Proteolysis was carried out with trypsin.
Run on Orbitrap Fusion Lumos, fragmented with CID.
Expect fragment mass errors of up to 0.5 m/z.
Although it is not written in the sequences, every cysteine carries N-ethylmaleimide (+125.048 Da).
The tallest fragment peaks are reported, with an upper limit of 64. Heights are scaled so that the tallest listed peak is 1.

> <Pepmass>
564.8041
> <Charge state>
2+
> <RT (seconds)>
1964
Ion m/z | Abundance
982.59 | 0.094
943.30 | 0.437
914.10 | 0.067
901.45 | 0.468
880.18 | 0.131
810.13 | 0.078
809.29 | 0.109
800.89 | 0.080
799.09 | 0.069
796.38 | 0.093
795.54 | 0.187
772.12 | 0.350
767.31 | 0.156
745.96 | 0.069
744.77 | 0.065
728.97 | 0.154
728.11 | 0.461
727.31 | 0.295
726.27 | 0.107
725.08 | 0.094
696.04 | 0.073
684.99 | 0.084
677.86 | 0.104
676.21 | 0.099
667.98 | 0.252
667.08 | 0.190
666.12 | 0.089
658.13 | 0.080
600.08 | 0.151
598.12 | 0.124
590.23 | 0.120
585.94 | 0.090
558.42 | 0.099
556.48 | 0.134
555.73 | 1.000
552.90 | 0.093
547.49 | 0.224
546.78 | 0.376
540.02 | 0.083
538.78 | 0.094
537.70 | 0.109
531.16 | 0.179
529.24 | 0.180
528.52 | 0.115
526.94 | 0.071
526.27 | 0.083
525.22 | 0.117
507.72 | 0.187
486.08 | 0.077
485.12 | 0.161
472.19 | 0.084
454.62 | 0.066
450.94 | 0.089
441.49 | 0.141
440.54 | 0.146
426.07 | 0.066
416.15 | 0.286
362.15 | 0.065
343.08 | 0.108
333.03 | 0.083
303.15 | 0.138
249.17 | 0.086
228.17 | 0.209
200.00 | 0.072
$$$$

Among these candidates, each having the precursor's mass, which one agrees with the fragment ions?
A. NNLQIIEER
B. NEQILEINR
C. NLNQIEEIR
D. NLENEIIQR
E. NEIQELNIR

Chosen: D (NLENEIIQR).

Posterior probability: 99%
Fragment matches:
parent-H2O²⁺ 555.73
y7 901.45
y6 772.12
y3 416.15
b2 228.17
y8²⁺ 507.72
y4 529.24
b5 600.08
y2 303.15
b7-NH3 809.29
y5 658.13
b6-NH3 696.04
a2 200.00